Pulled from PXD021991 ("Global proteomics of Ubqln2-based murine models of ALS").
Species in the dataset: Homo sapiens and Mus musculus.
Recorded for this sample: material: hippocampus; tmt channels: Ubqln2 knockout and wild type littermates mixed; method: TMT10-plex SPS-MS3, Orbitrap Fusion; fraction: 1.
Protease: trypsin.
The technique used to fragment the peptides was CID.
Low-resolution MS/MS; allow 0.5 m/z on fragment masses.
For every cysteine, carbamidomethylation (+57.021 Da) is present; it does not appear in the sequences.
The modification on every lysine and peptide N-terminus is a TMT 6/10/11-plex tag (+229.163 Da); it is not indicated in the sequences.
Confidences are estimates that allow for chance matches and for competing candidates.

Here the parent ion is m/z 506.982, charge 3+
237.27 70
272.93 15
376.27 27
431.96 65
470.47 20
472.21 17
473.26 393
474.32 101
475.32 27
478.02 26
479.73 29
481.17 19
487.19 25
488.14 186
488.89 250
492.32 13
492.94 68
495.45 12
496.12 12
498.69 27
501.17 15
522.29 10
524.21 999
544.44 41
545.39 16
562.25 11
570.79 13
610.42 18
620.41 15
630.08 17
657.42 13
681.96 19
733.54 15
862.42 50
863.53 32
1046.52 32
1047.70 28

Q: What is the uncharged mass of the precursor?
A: M = (m/z − 1.00728) × 3 = 1517.924 Da.

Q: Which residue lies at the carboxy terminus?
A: Lysine, i.e. K.

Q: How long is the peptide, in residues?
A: Residues: 9.

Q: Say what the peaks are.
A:
mz,ion
376.27,y1+
473.26,y2+
237.27,y2++
544.44,y3+
657.42,y4+
862.42,b5+
431.96,b5++
488.14,b6++
1046.52,b7+
524.21,b7++
474.32,y2+ isotope
545.39,y3+ isotope
863.53,b5+ isotope

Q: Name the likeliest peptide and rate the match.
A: VYQIELAPK (confidence 99%)

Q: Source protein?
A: Serine/threonine-protein kinase MRCK beta (Cdc42bpb, Q7TT50, Mus musculus), residues 1282 to 1290.